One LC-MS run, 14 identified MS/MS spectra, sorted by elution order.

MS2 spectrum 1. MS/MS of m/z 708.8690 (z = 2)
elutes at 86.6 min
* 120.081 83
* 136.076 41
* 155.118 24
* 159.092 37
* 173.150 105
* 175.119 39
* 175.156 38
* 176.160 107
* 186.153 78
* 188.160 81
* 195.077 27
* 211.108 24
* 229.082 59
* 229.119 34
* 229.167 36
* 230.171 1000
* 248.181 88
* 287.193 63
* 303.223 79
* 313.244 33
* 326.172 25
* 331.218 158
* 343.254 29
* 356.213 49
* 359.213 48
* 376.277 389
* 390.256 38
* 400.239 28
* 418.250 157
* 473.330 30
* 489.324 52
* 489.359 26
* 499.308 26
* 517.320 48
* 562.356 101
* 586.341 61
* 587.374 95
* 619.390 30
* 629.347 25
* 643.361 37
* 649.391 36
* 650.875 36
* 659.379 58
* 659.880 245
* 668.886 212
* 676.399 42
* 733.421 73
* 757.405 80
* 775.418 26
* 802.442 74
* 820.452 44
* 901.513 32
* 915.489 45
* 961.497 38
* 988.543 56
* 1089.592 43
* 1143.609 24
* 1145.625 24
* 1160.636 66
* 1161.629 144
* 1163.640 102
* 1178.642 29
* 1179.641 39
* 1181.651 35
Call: [+229.1629]-TSVS[+79.9663]GNWK[+229.1629]
Confidence: 99%
Other contenders: none in contention
PTMs: a TMT 6/10/11-plex tag on the N-terminus, phosphorylation on S4 and a TMT 6/10/11-plex tag on K8
Source protein: Synapsin-1 (Syn1, O88935)
Annotation: 230.171 -> cleaved tag, 376.277 -> y1, 659.880 -> precursor-H3PO4++, 331.218 -> b1, 418.250 -> b2, 562.356 -> y2, 757.405 -> b6-H3PO4, 303.223 -> a1, 802.442 -> y5-H3PO4, 733.421 -> y4, 586.341 -> b4-H3PO4, 659.379 -> y3-NH3, 988.543 -> y7-H3PO4, 489.324 -> a3, 517.320 -> b3, 676.399 -> y3, 390.256 -> a2, 159.092 -> immonium W, 643.361 -> b5-H3PO4, 901.513 -> y6-H3PO4, 400.239 -> b2-H2O, 499.308 -> b3-H2O

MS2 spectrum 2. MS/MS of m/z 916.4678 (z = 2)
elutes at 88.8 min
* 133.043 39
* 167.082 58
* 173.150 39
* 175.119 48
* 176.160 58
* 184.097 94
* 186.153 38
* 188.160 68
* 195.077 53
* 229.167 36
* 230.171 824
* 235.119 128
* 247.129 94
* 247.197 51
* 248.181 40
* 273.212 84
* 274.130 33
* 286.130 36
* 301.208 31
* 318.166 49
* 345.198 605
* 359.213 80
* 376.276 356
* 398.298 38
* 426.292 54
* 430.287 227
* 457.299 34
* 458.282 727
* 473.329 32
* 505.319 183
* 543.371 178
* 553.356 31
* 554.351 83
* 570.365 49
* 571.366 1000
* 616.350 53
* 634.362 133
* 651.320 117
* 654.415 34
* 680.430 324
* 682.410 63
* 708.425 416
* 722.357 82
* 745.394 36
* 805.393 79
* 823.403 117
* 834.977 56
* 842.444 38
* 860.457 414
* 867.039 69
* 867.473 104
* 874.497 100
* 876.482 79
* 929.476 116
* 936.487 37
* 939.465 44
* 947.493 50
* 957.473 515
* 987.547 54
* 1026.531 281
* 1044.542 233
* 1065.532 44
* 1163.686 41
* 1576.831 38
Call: [+229.1629]-DLLHPS[+79.9663]PEEEK[+229.1629]
Confidence: 99%
Other contenders: none in contention
PTMs: a TMT 6/10/11-plex tag on the N-terminus, phosphorylation on S6 and a TMT 6/10/11-plex tag on K11
Source protein: Small ribosomal subunit protein eS27 (Rps27, Q6ZWU9)
Annotation: 571.366 -> b3, 230.171 -> cleaved tag, 458.282 -> b2, 345.198 -> b1, 708.425 -> b4, 860.457 -> y5, 376.276 -> y1, 680.430 -> a4, 1026.531 -> y7-H3PO4, 430.287 -> a2, 505.319 -> y2, 543.371 -> a3, 634.362 -> y3, 235.119 -> HP internal, 929.476 -> y6-H3PO4, 867.473 -> precursor-H3PO4++, 874.497 -> b6-H3PO4, 616.350 -> y3-H2O, 842.444 -> y5-H2O, 745.394 -> y4-H2O, 553.356 -> b3-H2O

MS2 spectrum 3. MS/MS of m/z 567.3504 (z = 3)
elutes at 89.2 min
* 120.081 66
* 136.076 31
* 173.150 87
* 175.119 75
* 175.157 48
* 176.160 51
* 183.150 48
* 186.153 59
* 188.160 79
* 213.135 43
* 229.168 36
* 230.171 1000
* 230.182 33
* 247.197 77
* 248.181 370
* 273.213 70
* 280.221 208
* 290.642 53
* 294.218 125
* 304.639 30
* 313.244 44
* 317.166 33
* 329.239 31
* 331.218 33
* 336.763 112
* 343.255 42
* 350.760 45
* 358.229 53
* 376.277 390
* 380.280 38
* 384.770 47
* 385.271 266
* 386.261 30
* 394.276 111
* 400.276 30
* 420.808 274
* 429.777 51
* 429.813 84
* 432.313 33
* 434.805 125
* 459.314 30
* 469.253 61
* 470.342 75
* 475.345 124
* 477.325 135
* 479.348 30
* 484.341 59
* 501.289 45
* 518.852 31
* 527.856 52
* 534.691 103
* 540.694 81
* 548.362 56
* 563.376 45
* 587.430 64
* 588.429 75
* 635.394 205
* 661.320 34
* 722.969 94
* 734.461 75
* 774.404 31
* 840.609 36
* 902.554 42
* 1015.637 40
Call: [+229.1629]-K[+229.1629]IS[+79.9663]VVSATK[+229.1629]
Confidence: 99%
Other contenders: none in contention
PTMs: a TMT 6/10/11-plex tag on the N-terminus, a TMT 6/10/11-plex tag on K1, phosphorylation on S3 and a TMT 6/10/11-plex tag on K9
Source protein: Apoptotic chromatin condensation inducer in the nucleus (Acin1, Q9JIX8)
Annotation: 230.171 -> cleaved tag, 376.277 -> y1, 385.271 -> b3-H3PO4++, 635.394 -> y4, 477.325 -> y2, 434.805 -> b4-H3PO4++, 294.218 -> b1++, 534.691 -> precursor-H3PO4+++, 734.461 -> y5, 587.430 -> b1, 484.341 -> b5-H3PO4++, 548.362 -> y3, 527.856 -> b6-H3PO4++, 350.760 -> b2++, 563.376 -> b7-H3PO4++, 902.554 -> y7-H3PO4, 1015.637 -> y8-H3PO4, 459.314 -> y2-H2O

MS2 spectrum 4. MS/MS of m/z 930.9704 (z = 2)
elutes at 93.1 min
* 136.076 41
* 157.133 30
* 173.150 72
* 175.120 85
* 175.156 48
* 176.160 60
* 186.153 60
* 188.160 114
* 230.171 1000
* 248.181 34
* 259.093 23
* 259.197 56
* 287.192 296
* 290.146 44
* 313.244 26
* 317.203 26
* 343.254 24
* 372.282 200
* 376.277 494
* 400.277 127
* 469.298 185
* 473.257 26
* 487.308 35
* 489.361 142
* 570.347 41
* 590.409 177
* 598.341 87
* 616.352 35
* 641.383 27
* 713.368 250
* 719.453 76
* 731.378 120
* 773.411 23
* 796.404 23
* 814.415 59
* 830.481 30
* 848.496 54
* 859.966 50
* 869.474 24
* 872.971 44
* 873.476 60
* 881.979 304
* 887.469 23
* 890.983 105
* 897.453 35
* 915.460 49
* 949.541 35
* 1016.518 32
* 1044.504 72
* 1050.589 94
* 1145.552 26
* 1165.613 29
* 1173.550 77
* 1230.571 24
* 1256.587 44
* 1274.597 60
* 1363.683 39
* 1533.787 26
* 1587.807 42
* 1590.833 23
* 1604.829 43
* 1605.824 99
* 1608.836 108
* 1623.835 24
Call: [+229.1629]-GLS[+79.9663]EDTTEETLK[+229.1629]
Confidence: 85%
Other contenders: [+229.1629]-GLSEDT[+79.9663]TEETLK[+229.1629], 15%
The fragments leave the site open.
PTMs: a TMT 6/10/11-plex tag on the N-terminus, phosphorylation on S3 and a TMT 6/10/11-plex tag on K12
Source protein: Nucleolin (Ncl, P09405)
Annotation for the first candidate: 230.171 -> cleaved tag, 376.277 -> y1, 881.979 -> precursor-H3PO4++, 287.192 -> b1, 713.368 -> b5-H3PO4, 372.282 -> a2, 469.298 -> b3-H3PO4, 590.409 -> y3, 489.361 -> y2, 400.277 -> b2, 1050.589 -> y7, 598.341 -> b4-H3PO4, 1173.550 -> b9-H3PO4, 719.453 -> y4, 1044.504 -> b8-H3PO4, 1274.597 -> b10-H3PO4, 814.415 -> b6-H3PO4, 259.197 -> a1, 848.496 -> y5, 915.460 -> b7-H3PO4, 1363.683 -> y10-H3PO4, 949.541 -> y6, 830.481 -> y5-H2O, 1165.613 -> y8, 259.093 -> EE internal

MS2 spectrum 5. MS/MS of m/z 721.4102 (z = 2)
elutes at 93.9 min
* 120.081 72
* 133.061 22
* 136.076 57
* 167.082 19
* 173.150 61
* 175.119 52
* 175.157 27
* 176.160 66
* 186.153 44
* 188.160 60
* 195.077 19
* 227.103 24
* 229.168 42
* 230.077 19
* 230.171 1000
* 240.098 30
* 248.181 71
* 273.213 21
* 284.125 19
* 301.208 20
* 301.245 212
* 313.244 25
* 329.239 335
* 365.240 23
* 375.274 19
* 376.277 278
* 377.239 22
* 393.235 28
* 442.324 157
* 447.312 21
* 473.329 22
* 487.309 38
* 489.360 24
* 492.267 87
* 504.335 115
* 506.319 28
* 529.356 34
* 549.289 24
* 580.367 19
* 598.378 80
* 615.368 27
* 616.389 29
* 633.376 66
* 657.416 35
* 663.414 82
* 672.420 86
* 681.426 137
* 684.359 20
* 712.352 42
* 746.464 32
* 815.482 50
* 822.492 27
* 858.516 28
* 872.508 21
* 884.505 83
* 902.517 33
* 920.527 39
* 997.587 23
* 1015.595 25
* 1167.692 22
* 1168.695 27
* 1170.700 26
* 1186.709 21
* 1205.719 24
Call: [+229.1629]-VISS[+79.9663]IEQK[+229.1629]
Confidence: 85%
Other contenders: [+229.1629]-VLSS[+79.9663]IEQK[+229.1629], 15%
I/L variants: identical fragment masses.
PTMs: a TMT 6/10/11-plex tag on the N-terminus, phosphorylation on S4 and a TMT 6/10/11-plex tag on K8
Annotation for the first candidate: 230.171 -> cleaved tag, 329.239 -> b1, 376.277 -> y1, 301.245 -> a1, 442.324 -> b2, 504.335 -> y2, 672.420 -> precursor-H3PO4++, 598.378 -> b4-H3PO4, 633.376 -> y3, 815.482 -> y5-H3PO4, 487.309 -> y2-NH3, 529.356 -> b3, 902.517 -> y6-H3PO4, 746.464 -> y4, 615.368 -> y3-H2O, 1015.595 -> y7-H3PO4

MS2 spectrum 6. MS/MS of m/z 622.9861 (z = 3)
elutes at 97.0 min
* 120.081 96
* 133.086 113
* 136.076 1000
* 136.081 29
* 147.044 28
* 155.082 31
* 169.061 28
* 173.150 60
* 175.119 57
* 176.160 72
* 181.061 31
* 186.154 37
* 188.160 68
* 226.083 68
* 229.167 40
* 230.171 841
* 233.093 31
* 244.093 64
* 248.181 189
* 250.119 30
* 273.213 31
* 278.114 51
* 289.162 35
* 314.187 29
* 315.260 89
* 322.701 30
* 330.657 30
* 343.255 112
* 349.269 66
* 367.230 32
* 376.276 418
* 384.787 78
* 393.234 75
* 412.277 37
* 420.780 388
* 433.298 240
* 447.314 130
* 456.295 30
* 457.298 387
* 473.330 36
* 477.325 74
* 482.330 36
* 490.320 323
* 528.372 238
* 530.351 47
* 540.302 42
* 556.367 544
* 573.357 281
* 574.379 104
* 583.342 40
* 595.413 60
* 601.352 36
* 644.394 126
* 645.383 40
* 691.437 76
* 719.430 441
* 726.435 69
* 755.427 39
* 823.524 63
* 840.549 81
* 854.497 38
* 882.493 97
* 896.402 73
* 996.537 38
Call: [+229.1629]-INVYYNEAT[+79.9663]GGK[+229.1629]
Confidence: 99%
Other contenders: none in contention
PTMs: a TMT 6/10/11-plex tag on the N-terminus, phosphorylation on T9 and a TMT 6/10/11-plex tag on K12
Source protein: Tubulin beta-4B chain (Tubb4b, P68372)
Annotation: 136.076 -> immonium Y, 230.171 -> cleaved tag, 556.367 -> b3, 719.430 -> b4, 376.276 -> y1, 457.298 -> b2, 490.320 -> y3, 573.357 -> y4-H3PO4, 433.298 -> y2, 528.372 -> a3, 644.394 -> y5-H3PO4, 343.255 -> b1, 882.493 -> b5, 315.260 -> a1, 691.437 -> a4, 226.083 -> NE-H2O internal, 244.093 -> NE internal, 278.114 -> YN internal, 996.537 -> b6, 854.497 -> a5, 322.701 -> y5-H3PO4++, 250.119 -> YN-CO internal

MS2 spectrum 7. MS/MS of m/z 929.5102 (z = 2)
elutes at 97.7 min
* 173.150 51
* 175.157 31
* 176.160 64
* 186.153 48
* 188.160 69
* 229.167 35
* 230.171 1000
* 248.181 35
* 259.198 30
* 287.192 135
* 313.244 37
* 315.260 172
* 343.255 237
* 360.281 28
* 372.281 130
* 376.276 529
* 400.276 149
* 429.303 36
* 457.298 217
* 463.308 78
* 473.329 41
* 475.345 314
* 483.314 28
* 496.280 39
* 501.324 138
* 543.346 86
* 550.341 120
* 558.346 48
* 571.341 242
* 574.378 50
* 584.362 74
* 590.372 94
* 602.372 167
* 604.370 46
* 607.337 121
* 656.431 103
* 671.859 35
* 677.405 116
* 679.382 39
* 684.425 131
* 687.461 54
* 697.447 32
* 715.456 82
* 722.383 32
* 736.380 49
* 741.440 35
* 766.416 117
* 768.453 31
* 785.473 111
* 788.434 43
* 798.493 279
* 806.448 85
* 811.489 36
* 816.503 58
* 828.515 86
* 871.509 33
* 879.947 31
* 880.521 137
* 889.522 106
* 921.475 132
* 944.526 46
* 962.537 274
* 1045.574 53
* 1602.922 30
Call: [+229.1629]-GLTTLT[+79.9663]PVSESSK[+229.1629]
Confidence: 90%
Other contenders: none in contention
PTMs: a TMT 6/10/11-plex tag on the N-terminus, phosphorylation on T6 and a TMT 6/10/11-plex tag on K13
Source protein: Sodium- and chloride-dependent creatine transporter 1 (Slc6a8, Q8VBW1)
Annotation: 230.171 -> cleaved tag, 376.276 -> y1, 798.493 -> b6-H3PO4, 962.537 -> y7, 602.372 -> b4, 400.276 -> b2, 501.324 -> b3, 880.521 -> precursor-H3PO4++, 287.192 -> b1, 372.281 -> a2, 550.341 -> y3, 766.416 -> y5, 715.456 -> b5, 463.308 -> y2, 584.362 -> b4-H2O, 687.461 -> a5, 1045.574 -> y8-H3PO4, 574.378 -> a4, 944.526 -> y7-H2O, 473.329 -> a3, 679.382 -> y4, 697.447 -> b5-H2O, 259.198 -> a1, 483.314 -> b3-H2O

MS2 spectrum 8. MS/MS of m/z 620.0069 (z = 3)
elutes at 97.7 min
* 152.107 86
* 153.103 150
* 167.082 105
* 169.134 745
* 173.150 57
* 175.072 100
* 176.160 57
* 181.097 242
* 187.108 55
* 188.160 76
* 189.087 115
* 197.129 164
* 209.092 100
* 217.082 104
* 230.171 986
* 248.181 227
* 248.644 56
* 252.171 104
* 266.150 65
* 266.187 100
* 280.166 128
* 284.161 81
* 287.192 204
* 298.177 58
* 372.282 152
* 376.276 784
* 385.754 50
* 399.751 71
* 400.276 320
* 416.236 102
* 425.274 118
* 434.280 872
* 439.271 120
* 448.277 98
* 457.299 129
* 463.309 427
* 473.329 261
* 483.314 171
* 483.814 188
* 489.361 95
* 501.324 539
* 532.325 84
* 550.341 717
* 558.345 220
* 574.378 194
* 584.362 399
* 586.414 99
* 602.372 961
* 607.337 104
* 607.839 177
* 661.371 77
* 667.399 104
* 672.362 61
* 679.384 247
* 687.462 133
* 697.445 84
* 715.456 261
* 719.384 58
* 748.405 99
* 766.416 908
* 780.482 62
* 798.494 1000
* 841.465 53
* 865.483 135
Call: [+229.1629]-GLTTLT[+79.9663]PVSESSK[+229.1629]
Confidence: 99%
Other contenders: none in contention
PTMs: a TMT 6/10/11-plex tag on the N-terminus, phosphorylation on T6 and a TMT 6/10/11-plex tag on K13
Source protein: Sodium- and chloride-dependent creatine transporter 1 (Slc6a8, Q8VBW1)
Annotation: 798.494 -> b6-H3PO4, 230.171 -> cleaved tag, 602.372 -> b4, 766.416 -> y5, 376.276 -> y1, 169.134 -> PV-CO internal, 550.341 -> y3, 501.324 -> b3, 463.309 -> y2, 584.362 -> b4-H2O, 400.276 -> b2, 473.329 -> a3, 715.456 -> b5, 679.384 -> y4, 287.192 -> b1, 574.378 -> a4, 483.314 -> b3-H2O, 197.129 -> PV internal, 372.282 -> a2, 865.483 -> y6, 687.462 -> a5, 189.087 -> SE-CO internal, 217.082 -> SE internal, 175.072 -> SS internal, 748.405 -> y5-H2O, 532.325 -> y3-H2O, 697.445 -> b5-H2O, 284.161 -> PVS internal, 661.371 -> y4-H2O, 266.150 -> PVS-H2O internal, 187.108 -> VS internal

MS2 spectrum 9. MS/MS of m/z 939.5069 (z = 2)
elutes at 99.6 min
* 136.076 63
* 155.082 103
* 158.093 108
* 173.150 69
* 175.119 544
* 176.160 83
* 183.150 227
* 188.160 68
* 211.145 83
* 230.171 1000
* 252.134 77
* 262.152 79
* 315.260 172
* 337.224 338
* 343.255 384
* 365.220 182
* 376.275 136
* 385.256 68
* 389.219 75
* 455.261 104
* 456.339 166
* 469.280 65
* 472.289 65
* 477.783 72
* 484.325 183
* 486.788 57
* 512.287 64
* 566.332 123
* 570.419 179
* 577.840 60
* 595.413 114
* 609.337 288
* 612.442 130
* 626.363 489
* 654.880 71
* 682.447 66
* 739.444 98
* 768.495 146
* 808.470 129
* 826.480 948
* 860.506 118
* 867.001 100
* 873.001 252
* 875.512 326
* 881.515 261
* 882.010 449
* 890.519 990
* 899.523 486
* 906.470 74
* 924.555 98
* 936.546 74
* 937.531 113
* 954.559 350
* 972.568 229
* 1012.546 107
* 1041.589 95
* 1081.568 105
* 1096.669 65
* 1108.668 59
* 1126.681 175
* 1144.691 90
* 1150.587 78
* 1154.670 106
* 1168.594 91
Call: [+229.1629]-LLRSS[+79.9663]ADSLPGPISR
Confidence: 90%
Other contenders: [+229.1629]-LLRSSADS[+79.9663]LPGPISR, 5%
The fragments leave the site open.
PTMs: a TMT 6/10/11-plex tag on the N-terminus and phosphorylation on S5
Source protein: Nuclear receptor coactivator 5 (Ncoa5, Q91W39)
Annotation for the first candidate: 230.171 -> cleaved tag, 890.519 -> precursor-H3PO4++, 826.480 -> y8, 175.119 -> y1, 626.363 -> y6, 343.255 -> b1, 954.559 -> b7-H3PO4, 609.337 -> y6-NH3, 183.150 -> LP-CO internal, 365.220 -> LPGP internal, 315.260 -> a1, 456.339 -> b2, 768.495 -> b5-H3PO4, 612.442 -> b3, 808.470 -> y8-H2O, 595.413 -> b3-NH3, 158.093 -> y1-NH3, 1012.546 -> y10, 1154.670 -> b9-H3PO4, 1081.568 -> y11-H3PO4, 455.261 -> y4-NH3, 155.082 -> PG internal, 739.444 -> y7, 1041.589 -> b8-H3PO4, 1168.594 -> y12-H3PO4, 211.145 -> LP internal, 262.152 -> y2, 252.134 -> PGP internal, 477.783 -> b7-H3PO4++, 654.880 -> b11-H3PO4++, 682.447 -> b4-NH3, 472.289 -> y4, 512.287 -> y5-NH3, 577.840 -> b9-H3PO4++

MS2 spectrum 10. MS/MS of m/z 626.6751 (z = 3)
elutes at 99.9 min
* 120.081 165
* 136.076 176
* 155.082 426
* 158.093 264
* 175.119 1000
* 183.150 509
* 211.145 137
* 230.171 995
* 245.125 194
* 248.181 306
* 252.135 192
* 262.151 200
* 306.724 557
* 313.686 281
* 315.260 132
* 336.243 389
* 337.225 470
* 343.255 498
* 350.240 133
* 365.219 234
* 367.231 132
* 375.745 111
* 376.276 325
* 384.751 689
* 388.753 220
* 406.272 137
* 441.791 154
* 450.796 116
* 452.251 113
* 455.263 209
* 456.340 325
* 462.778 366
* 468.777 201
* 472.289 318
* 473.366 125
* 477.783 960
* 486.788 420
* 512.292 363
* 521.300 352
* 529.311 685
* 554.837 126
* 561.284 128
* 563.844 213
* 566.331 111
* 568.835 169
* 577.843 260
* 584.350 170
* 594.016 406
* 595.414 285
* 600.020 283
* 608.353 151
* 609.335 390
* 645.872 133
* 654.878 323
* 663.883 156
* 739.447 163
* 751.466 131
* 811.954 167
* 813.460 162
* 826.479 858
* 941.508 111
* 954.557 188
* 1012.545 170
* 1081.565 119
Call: [+229.1629]-LLRSS[+79.9663]ADSLPGPISR
Confidence: 95%
Other contenders: none in contention
PTMs: a TMT 6/10/11-plex tag on the N-terminus and phosphorylation on S5
Source protein: Nuclear receptor coactivator 5 (Ncoa5, Q91W39)
Annotation: 175.119 -> y1, 230.171 -> cleaved tag, 477.783 -> b7-H3PO4++, 826.479 -> y8, 384.751 -> b5-H3PO4++, 529.311 -> y5, 306.724 -> b3++, 183.150 -> LP-CO internal, 343.255 -> b1, 155.082 -> PG internal, 594.016 -> precursor-H3PO4+++, 609.335 -> y6-NH3, 521.300 -> b8-H3PO4++, 456.340 -> b2, 654.878 -> b11-H3PO4++, 472.289 -> y4, 595.414 -> b3-NH3, 313.686 -> y6++, 158.093 -> y1-NH3, 577.843 -> b9-H3PO4++, 365.219 -> LPGP internal, 455.263 -> y4-NH3, 262.151 -> y2, 245.125 -> y2-NH3, 252.135 -> PGP internal, 954.557 -> b7-H3PO4, 1012.545 -> y10, 739.447 -> y7, 608.353 -> y6-H2O, 211.145 -> LP internal, 350.240 -> b4++, 315.260 -> a1, 561.284 -> b8-H2O++, 1081.565 -> y11-H3PO4, 452.251 -> PGPIS internal, 941.508 -> y9

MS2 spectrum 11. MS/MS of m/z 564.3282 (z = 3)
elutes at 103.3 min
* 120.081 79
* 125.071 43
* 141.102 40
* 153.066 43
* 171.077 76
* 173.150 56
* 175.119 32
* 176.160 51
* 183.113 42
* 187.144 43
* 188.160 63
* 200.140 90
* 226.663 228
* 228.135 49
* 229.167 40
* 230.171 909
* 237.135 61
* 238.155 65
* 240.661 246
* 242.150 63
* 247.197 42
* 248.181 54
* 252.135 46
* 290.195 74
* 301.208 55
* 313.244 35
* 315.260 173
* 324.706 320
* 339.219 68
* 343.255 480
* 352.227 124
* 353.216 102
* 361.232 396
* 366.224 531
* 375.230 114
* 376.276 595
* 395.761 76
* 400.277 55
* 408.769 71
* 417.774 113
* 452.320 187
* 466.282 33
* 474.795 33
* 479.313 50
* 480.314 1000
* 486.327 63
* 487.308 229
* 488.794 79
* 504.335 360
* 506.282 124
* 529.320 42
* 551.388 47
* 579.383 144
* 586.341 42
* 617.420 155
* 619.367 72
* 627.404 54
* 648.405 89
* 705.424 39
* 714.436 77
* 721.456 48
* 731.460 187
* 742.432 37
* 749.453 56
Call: [+229.1629]-LHVS[+79.9663]TINLQK[+229.1629]
Confidence: 98%
Other contenders: none in contention
PTMs: a TMT 6/10/11-plex tag on the N-terminus, phosphorylation on S4 and a TMT 6/10/11-plex tag on K10
Source protein: Serine/threonine-protein kinase mTOR (Mtor, Q9JLN9)
Annotation: 480.314 -> b2, 230.171 -> cleaved tag, 376.276 -> y1, 343.255 -> b1, 504.335 -> y2, 324.706 -> b4-H3PO4++, 240.661 -> b2++, 487.308 -> y2-NH3, 731.460 -> y4, 452.320 -> a2, 315.260 -> a1, 617.420 -> y3, 579.383 -> b3, 375.230 -> b5-H3PO4++, 200.140 -> IN-CO internal, 648.405 -> b4-H3PO4, 488.794 -> b7-H3PO4++, 714.436 -> y4-NH3, 290.195 -> b3++, 486.327 -> y2-H2O, 242.150 -> LQ internal, 237.135 -> HV internal, 749.453 -> b5-H3PO4, 228.135 -> IN internal, 551.388 -> a3

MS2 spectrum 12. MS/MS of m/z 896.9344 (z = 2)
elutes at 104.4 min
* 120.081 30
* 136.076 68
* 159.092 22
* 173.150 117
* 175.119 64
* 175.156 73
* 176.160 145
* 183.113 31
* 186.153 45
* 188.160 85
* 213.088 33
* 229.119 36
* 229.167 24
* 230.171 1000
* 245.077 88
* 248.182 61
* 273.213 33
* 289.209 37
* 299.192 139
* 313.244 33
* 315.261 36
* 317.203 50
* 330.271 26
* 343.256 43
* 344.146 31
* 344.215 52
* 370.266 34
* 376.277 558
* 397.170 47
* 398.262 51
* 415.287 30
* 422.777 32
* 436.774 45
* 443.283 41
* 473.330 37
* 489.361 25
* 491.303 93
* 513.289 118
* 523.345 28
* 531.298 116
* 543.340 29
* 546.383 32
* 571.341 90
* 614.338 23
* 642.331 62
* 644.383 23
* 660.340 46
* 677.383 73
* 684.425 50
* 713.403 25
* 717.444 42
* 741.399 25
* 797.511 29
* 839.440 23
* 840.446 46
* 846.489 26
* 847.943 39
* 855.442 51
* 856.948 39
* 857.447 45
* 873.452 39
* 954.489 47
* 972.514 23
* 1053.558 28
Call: [+229.1629]-S[+79.9663]VDEVNYWDK[+229.1629]
Confidence: 99%
Other contenders: none in contention
PTMs: a TMT 6/10/11-plex tag on the N-terminus, phosphorylation on S1 and a TMT 6/10/11-plex tag on K10
Source protein: 2-oxoisovalerate dehydrogenase subunit alpha, mitochondrial (Bckdha, P50136)
Annotation: 230.171 -> cleaved tag, 376.277 -> y1, 513.289 -> b3-H3PO4, 491.303 -> y2, 677.383 -> y3, 136.076 -> immonium Y, 642.331 -> b4-H3PO4, 398.262 -> b2-H3PO4, 855.442 -> b6-H3PO4, 954.489 -> y5, 397.170 -> b1, 840.446 -> y4, 847.943 -> precursor-H3PO4++, 344.146 -> VDE internal, 1053.558 -> y6, 741.399 -> b5-H3PO4, 159.092 -> immonium W

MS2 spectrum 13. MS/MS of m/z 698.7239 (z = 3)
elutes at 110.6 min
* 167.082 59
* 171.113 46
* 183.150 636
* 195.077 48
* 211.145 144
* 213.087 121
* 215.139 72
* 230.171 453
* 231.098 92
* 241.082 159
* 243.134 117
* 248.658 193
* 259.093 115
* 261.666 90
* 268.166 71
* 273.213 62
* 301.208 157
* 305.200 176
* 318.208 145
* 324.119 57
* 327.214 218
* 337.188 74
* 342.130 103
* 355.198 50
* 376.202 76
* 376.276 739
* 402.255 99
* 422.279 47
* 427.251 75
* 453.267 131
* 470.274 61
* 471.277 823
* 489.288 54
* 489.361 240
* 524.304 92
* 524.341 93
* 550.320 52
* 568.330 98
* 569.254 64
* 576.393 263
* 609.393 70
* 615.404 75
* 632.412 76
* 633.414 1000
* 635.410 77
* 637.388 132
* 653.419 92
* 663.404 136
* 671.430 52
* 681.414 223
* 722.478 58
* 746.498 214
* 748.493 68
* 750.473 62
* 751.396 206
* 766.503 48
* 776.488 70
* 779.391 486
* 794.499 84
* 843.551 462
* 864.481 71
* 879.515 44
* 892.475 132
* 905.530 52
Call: [+229.1629]-ATS[+79.9663]PLIEETPIGSIK[+229.1629]
Confidence: 98%
Other contenders: none in contention
PTMs: a TMT 6/10/11-plex tag on the N-terminus, phosphorylation on S3 and a TMT 6/10/11-plex tag on K15
Source protein: Ankyrin-2 (Ank2, Q8C8R3)
Annotation: 633.414 -> y4, 471.277 -> b3-H3PO4, 376.276 -> y1, 183.150 -> PL-CO internal, 779.391 -> b5, 843.551 -> y6, 230.171 -> cleaved tag, 576.393 -> y3, 489.361 -> y2, 681.414 -> b5-H3PO4, 746.498 -> y5, 751.396 -> a5, 241.082 -> EE-H2O internal, 301.208 -> b1, 211.145 -> PL internal, 892.475 -> b6, 213.087 -> ET-H2O internal, 243.134 -> IE internal, 259.093 -> EE internal, 402.255 -> b2, 568.330 -> b4-H3PO4, 231.098 -> ET internal, 794.499 -> b6-H3PO4, 615.404 -> y4-H2O, 215.139 -> IE-CO internal, 864.481 -> a6, 268.166 -> PIG internal, 569.254 -> b3, 273.213 -> a1, 355.198 -> PIGS internal, 422.279 -> y6++, 171.113 -> IG internal

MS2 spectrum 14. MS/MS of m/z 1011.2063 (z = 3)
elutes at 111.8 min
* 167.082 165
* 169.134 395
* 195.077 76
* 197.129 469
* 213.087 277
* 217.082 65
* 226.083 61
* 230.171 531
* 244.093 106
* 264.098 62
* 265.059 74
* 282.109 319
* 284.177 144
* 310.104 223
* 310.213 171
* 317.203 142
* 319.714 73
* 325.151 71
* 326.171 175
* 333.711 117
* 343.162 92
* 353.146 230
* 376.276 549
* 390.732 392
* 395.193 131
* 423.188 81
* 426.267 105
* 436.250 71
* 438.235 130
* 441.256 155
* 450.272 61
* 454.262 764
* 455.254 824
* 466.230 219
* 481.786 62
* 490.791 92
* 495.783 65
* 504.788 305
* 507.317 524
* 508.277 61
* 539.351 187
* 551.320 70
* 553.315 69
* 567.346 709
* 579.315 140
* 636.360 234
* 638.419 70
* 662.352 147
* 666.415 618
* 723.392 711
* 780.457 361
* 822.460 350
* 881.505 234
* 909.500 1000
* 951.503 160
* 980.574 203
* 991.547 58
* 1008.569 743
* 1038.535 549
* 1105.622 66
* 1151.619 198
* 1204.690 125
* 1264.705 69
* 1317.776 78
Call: [+229.1629]-SHLVNEVPVLAS[+79.9663]PDLLSEVSEMK[+229.1629]
Confidence: 99%
Other contenders: none in contention
PTMs: a TMT 6/10/11-plex tag on the N-terminus, phosphorylation on S12 and a TMT 6/10/11-plex tag on K23
Source protein: Ankyrin-2 (Ank2, Q8C8R3)
Annotation: 909.500 -> b6, 455.254 -> b6++, 454.262 -> b2, 1008.569 -> b7, 723.392 -> y4, 567.346 -> b3, 666.415 -> b4, 376.276 -> y1, 1038.535 -> y7, 230.171 -> cleaved tag, 507.317 -> y2, 197.129 -> VP internal, 169.134 -> VP-CO internal, 390.732 -> b5++, 780.457 -> b5, 822.460 -> y5, 504.788 -> b7++, 213.087 -> PD internal, 881.505 -> a6, 636.360 -> y3, 980.574 -> a7, 1151.619 -> y8, 539.351 -> a3, 326.171 -> EVP internal, 310.213 -> PVL internal, 951.503 -> y6, 284.177 -> b3++, 317.203 -> b1, 1204.690 -> b9, 333.711 -> b4++, 244.093 -> NE internal, 426.267 -> a2, 343.162 -> VNE internal, 1317.776 -> b10, 265.059 -> S[+79.9663]P internal, 325.151 -> VNE-H2O internal, 436.250 -> b2-H2O, 638.419 -> a4, 1264.705 -> y9, 553.315 -> b8++, 1105.622 -> b8, 217.082 -> SE internal, 495.783 -> b7-H2O++, 226.083 -> NE-H2O internal, 991.547 -> b7-NH3

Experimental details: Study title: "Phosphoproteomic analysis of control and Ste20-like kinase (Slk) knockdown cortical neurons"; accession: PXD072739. Taxonomy: Mus musculus. The sample: material: cultured cortical neurons; time: 14-15 days in vitro; medium: Basal Medium Eagle with B-27, FBS, glucose, L-glutamine; extract: phosphopeptide enrichment; mixed conditions: control vector (channels 126-128C) and Slk knockdown shRNA (channels 129N-131). Protease for the digest: trypsin. Fragmentation by HCD; spectra measured on Q Exactive.